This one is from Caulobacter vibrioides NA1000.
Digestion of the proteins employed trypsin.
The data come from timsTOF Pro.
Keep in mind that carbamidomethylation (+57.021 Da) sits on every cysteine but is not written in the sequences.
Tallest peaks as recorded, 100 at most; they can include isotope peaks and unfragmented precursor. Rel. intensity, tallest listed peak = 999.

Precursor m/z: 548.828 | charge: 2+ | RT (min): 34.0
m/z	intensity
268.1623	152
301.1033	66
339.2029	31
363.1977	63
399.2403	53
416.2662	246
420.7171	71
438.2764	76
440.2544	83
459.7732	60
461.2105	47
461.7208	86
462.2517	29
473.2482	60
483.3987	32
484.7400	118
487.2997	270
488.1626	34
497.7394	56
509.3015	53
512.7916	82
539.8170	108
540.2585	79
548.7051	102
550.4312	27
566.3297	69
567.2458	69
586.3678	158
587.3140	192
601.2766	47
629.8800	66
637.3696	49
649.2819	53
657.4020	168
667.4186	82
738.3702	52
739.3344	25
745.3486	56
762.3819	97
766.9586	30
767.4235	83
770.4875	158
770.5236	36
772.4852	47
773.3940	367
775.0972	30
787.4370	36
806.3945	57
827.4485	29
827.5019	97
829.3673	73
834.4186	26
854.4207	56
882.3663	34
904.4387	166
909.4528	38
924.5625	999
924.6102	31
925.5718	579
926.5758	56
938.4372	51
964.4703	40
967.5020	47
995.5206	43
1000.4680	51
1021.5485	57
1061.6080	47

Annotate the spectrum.
416.2662  y4
487.2997  y5 +A
586.3678  y6 +V
657.4020  y7 +A
770.4875  y8 +L
827.5019  y9 +G
924.5625  y10 +P
440.2544  b5
399.2403  y4-NH3
539.8170  p-H2O++
339.2029  PGLA internal
925.5718  y10 iso1
926.5758  y10 iso2

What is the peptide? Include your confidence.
{"ATPGLAVAGALR": "very high"}

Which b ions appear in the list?
b5.

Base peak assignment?
The peak at m/z 924.5625 is assigned to y10, which represents the last 10 residues (PGLAVAGALR), charge 1+.